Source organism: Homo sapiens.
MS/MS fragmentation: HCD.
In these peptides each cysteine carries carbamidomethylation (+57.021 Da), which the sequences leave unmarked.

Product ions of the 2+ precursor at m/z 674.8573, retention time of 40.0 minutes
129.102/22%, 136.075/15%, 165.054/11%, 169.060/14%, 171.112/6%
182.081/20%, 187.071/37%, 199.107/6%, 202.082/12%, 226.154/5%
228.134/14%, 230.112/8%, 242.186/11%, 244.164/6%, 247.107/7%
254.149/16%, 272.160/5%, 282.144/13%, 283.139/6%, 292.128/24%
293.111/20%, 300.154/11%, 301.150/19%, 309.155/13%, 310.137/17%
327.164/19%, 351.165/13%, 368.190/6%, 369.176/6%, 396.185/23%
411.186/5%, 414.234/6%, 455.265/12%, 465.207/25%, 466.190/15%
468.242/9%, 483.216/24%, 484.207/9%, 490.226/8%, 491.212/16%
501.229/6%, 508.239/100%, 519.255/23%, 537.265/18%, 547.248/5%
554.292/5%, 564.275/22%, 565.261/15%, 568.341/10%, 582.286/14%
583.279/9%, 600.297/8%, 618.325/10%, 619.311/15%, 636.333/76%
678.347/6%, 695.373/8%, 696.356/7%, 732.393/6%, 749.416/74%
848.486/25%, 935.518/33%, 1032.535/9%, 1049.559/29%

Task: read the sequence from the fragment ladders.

The precursor at m/z 674.8573 with charge 2+ has a neutral mass of 1347.700 Da.

Start at 19.018 (water plus a proton) and follow the y series from the C-terminus:
y1 182.081: +163.063 = Y
y2 310.137: +128.056 = Q
y3 411.186: +101.049 = T
y4 508.239: +97.053 = P
y5 636.333: +128.094 = K
y6 749.416: +113.083 = L/I
y7 848.486: +99.070 = V
y8 935.518: +87.032 = S
y9 1049.559: +114.041 = N
Taking the last y ion from MH+ leaves 299.15 = possibly L/I + W

Reading from the N-terminal end, the b series starts at a proton (1.007):
b? 187.071: +186.064 = possibly W, or A + D, or E + G
b? 300.154: +113.083 = L/I
b? 501.229: +201.075 = possibly N + S
b? 600.297: +99.068 = V

Together the steps give {186.064}LNSVLKPTQY, with each open stretch written as its mass. I and L are not distinguished.

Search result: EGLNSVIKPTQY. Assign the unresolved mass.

- EG: calculated 186.064, observed 186.064
Its calculated mass is 1347.703 Da, and the precursor gives 1347.700.

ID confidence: confident
Fragment assignments: y4 (508.239), y5 (636.333), y6 (749.416), b2 (187.071), y8 (935.518), y9 (1049.559), y7 (848.486), b5-H2O (483.216), y2-H2O (292.128), b4-H2O (396.185), y1 (182.081), y2-NH3 (293.111), int PTQ (327.164), int NSV (301.150), y2 (310.137), y4-NH3 (491.212), imm Y (136.075), y5-NH3 (619.311), int LN (228.134), b2-H2O (169.060), b6-H2O (582.286), int PTQ-H2O (309.155), b3-H2O (282.144), int NS (202.082), int IK (242.186), b3 (300.154), y5-H2O (618.325), y9-NH3 (1032.535), b5-NH3 (484.207), int TQ (230.112), b7-H2O (695.373), y4-H2O (490.226), b6 (600.297), b7-NH3 (696.356), int GL (171.112), y6-NH3 (732.393), b5 (501.229), int NSV-H2O (283.139), int PT (199.107), int LNSV (414.234), int KP (226.154), a3 (272.160), y3 (411.186)